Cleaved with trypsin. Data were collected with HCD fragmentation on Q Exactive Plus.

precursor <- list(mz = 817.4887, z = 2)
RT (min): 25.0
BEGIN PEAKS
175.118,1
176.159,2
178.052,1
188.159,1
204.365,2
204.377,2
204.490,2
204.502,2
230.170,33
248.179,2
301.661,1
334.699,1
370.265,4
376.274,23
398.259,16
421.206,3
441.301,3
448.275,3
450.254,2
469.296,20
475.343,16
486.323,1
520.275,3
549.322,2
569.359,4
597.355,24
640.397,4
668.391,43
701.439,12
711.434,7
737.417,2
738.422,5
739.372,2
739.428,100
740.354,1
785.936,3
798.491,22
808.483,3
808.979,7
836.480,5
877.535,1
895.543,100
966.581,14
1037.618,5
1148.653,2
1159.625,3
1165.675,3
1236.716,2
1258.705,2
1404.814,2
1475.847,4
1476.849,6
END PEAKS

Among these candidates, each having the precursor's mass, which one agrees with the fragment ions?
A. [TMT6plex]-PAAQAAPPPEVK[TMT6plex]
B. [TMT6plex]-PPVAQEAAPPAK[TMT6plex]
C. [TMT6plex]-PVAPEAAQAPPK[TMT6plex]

Candidate A.

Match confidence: confident
Interpreted peaks:
230.170	tag ion
370.265	a2
376.274	y1
398.259	b2
421.206	PPPE internal
441.301	a3
448.275	y6 2+
469.296	b3
475.343	y2
520.275	PPPEV internal
569.359	a4
597.355	b4
640.397	a5
668.391	b5
701.439	y4
711.434	a6
739.428	b6
798.491	y5
808.483	prec-H2O 2+
808.979	prec-NH3 2+
836.480	b7
877.535	y6-H2O
895.543	y6
966.581	y7
1037.618	y8
1148.653	y9-NH3
1159.625	b10
1165.675	y9
1236.716	y10
1258.705	b11